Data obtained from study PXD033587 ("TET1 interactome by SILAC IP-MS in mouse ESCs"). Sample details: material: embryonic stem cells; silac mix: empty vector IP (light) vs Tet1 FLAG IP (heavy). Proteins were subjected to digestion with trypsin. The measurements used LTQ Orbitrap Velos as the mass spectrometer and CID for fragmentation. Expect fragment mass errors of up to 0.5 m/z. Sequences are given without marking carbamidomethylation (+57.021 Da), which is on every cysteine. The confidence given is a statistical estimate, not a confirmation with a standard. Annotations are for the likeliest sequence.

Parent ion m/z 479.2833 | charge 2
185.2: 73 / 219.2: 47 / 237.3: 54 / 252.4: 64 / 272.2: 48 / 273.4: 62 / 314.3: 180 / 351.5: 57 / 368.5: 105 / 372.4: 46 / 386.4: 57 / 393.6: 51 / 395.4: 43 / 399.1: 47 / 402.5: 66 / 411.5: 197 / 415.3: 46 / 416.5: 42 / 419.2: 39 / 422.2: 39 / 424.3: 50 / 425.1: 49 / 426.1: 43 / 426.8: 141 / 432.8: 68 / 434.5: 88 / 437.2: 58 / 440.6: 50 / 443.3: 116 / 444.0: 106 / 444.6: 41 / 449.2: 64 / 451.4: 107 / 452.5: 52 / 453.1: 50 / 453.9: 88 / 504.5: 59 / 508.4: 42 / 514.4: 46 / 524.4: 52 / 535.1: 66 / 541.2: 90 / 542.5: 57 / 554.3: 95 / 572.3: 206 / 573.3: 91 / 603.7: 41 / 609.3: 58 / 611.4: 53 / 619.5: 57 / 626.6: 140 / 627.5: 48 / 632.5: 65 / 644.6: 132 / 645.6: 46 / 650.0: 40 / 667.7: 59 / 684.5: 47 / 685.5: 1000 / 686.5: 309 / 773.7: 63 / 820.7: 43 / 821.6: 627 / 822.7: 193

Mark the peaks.
685.5 y5, 821.6 y6, 686.5 y5 13C, 572.3 y4, 411.5 y6 2+, 822.7 y6 13C, 314.3 y2, 644.6 b5, 443.3 y3, 368.5 b3-H2O, 554.3 y4-H2O, 573.3 y4 13C, 185.2 y1, 273.4 b2, 386.4 b3, 645.6 b5 13C

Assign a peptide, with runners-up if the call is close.
K[Label:13C(6)15N(2)]K[Label:13C(6)15N(2)]LEEER[Label:13C(6)15N(4)], confident

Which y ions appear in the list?
y1, y2, y3, y4, y5 and y6.

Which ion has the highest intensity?
You are looking at y5 at m/z 685.5, which corresponds to the last 5 residues (LEEER), charge 1+.